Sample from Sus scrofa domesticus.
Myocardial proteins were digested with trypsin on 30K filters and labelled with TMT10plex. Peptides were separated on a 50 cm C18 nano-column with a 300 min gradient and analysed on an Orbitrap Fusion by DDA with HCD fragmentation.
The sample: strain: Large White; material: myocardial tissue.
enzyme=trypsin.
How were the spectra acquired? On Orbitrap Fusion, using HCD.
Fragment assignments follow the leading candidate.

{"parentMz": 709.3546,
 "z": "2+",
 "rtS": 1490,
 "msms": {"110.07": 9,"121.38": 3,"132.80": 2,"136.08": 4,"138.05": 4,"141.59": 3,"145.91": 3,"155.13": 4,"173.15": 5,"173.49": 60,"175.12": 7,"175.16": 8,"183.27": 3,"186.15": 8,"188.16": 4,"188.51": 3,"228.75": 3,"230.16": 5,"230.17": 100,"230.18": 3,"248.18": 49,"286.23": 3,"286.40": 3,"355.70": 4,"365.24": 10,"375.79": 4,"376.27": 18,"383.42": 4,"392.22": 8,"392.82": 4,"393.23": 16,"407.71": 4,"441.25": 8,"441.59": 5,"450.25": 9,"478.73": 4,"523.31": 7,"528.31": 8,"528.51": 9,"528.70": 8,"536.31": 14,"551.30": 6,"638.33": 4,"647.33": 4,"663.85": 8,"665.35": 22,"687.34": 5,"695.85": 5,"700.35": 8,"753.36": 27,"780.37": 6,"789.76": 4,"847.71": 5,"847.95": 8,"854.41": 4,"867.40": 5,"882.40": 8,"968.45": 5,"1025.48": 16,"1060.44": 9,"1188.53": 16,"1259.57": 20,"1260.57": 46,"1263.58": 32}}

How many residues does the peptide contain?
Residues: 8.

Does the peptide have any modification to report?
Yes - a TMT 6/10/11-plex tag on the N-terminus, carbamidomethylation on C7 and a TMT 6/10/11-plex tag on K8.

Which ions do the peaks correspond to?
136.08,imm. Y
230.17,cleaved tag
365.24,a1
376.27,y1
393.23,b1
450.25,b2
523.31,a3
536.31,y2
551.30,b3
638.33,b4
647.33,y3-18
665.35,y3
700.35,precursor-18^2
753.36,b5
780.37,y4
854.41,a6
867.40,y5
882.40,b6
968.45,y6
1025.48,y7

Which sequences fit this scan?
#1 (+229.16)-YGTSDEC(+57.02)K(+229.16), probability 99%

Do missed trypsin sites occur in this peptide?
No.

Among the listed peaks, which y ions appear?
y1, y2, y3, y4, y5, y6 and y7.

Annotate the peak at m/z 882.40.
What appears at m/z 882.40 is b6, namely the first 6 residues (YGTSDE), charge 1+.